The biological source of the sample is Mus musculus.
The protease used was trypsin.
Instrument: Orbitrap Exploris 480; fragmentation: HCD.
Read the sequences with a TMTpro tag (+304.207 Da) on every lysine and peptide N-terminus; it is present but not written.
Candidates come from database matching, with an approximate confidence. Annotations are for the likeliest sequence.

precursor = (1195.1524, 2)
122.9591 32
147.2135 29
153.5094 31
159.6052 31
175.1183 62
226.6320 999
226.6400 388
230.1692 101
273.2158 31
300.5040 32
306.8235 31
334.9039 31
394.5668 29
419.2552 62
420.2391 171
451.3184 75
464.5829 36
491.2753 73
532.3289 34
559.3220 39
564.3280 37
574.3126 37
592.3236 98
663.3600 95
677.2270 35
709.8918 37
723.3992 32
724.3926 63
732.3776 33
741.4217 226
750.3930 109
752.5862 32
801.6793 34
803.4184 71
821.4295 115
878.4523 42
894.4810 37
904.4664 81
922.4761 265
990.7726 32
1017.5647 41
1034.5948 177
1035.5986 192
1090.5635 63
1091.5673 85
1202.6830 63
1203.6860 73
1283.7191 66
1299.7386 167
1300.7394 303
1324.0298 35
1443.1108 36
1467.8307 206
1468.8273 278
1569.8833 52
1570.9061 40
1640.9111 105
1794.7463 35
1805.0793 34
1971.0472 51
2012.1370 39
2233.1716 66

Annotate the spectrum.
m/z 175.1183: y(1)
m/z 420.2391: b(1)
m/z 491.2753: b(2)
m/z 559.3220: internal-PPAPPV
m/z 564.3280: a(3)
m/z 574.3126: b(3)-H2O
m/z 592.3236: b(3)
m/z 663.3600: b(4)
m/z 724.3926: y(7)-NH3
m/z 732.3776: b(5)-H2O
m/z 741.4217: y(7)
m/z 750.3930: b(5)
m/z 803.4184: b(6)-H2O
m/z 821.4295: b(6)
m/z 894.4810: a(7)
m/z 904.4664: b(7)-H2O
m/z 922.4761: b(7)
m/z 1017.5647: y(10)-NH3
m/z 1034.5948: y(10)
m/z 1035.5986: y(10) isotope
m/z 1090.5635: b(9)
m/z 1091.5673: b(9) isotope
m/z 1202.6830: y(12)
m/z 1203.6860: y(12) isotope
m/z 1299.7386: y(13)
m/z 1467.8307: y(15)
m/z 1468.8273: y(15) isotope

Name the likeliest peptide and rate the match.
DATASATPAPPAPPVPPVSSVR - 99%

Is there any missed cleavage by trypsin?
None were missed.